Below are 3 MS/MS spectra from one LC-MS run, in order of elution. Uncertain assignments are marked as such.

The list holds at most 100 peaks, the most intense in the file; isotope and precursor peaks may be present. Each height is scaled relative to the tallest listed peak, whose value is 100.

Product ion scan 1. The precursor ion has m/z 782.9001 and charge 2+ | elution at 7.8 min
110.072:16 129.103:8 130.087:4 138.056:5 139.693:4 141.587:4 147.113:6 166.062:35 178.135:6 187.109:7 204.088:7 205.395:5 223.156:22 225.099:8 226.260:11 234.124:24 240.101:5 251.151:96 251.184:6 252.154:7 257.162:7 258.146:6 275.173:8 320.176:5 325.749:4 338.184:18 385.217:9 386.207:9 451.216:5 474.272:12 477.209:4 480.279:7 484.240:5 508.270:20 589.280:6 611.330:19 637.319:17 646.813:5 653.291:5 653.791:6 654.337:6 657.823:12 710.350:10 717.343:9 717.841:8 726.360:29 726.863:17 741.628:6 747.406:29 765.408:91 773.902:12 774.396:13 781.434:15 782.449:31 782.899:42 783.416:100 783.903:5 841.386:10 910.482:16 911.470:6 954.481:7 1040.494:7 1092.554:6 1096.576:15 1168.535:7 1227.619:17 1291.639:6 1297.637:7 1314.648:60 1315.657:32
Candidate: LHSMK(cm)EGIHAQQK (favoured)
Assigned peaks:
147.113: y1
275.173: y2
474.272: y4
611.330: y5
910.482: y8
1096.576: y9
1227.619: y10
1314.648: y11
657.823: y11^2
726.360: y12^2
251.151: b2
338.184: b3
841.386: b7
954.481: b8
129.103: y1-H2O
130.087: y1-NH3
257.162: y2-H2O
258.146: y2-NH3
386.207: y3-NH3
1297.637: y11-NH3
717.343: y12-H2O^2
320.176: b3-H2O
451.216: b4-H2O
637.319: b5-H2O
223.156: a2
773.902: precursor-H2O^2
774.396: precursor-NH3^2
782.899: precursor^2
225.099: int. HS
110.072: Imm-H
252.154: b2 iso1
717.841: y12-H2O^2 iso1
726.863: y12^2 iso1
1315.657: y11 iso1

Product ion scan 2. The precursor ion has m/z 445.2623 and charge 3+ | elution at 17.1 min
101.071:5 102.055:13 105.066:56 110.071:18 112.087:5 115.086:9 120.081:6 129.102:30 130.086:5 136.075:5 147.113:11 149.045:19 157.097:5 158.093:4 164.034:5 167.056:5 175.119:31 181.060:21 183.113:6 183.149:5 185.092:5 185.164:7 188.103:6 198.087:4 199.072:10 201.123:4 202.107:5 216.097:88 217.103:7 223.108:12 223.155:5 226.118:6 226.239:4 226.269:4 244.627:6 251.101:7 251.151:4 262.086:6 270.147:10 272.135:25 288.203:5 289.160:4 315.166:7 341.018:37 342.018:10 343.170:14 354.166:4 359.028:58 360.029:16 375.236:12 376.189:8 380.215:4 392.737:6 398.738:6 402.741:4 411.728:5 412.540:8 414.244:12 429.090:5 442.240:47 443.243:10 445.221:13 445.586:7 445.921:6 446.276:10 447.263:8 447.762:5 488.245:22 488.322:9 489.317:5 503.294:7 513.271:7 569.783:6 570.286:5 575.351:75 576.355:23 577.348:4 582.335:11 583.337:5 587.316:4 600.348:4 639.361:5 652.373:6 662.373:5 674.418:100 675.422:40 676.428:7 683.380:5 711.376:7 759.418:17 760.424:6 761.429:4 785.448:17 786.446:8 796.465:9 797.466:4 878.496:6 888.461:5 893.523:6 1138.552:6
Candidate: RNAVPIT(-h2o)PTLNR (uncertain)
Assigned peaks:
175.119: y1
289.160: y2
503.294: y4
600.348: y5
683.380: y6
796.465: y7
398.738: y7^2
893.523: y8
447.263: y8^2
158.093: y1-NH3
272.135: y2-NH3
582.335: y5-H2O
112.087: Imm-R-NH3
447.762: y8^2 iso1
583.337: y5-H2O iso1
797.466: y7 iso1

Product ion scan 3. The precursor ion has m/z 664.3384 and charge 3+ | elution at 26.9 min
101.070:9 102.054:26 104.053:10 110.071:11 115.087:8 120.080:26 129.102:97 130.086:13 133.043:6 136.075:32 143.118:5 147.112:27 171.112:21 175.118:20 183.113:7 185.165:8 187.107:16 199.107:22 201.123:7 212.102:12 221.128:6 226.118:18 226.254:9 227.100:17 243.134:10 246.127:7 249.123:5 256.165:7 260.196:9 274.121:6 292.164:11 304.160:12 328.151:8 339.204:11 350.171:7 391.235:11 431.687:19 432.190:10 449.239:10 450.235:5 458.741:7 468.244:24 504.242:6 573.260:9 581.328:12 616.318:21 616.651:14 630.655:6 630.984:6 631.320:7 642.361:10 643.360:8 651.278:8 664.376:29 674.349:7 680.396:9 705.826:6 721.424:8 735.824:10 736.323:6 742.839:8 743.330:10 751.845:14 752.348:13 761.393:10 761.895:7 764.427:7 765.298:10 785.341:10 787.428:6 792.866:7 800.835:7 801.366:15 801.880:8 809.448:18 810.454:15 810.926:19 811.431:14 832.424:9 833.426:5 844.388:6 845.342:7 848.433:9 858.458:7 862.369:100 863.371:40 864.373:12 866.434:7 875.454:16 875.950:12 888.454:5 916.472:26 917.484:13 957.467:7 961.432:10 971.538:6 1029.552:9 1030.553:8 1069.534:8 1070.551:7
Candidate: no reliable match

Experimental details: The sample comes from Homo sapiens. Metaproteomes of ancient human teeth from historic sites were characterised by shotgun proteomics to identify human and microbial proteins and their origins. Several teeth were each analysed as multiple sub-samples, using an iterative database search strategy. Recorded for this sample: material: ancient tooth. The peptides result from digestion with trypsin. For these measurements the instrument was Orbitrap Exploris 480.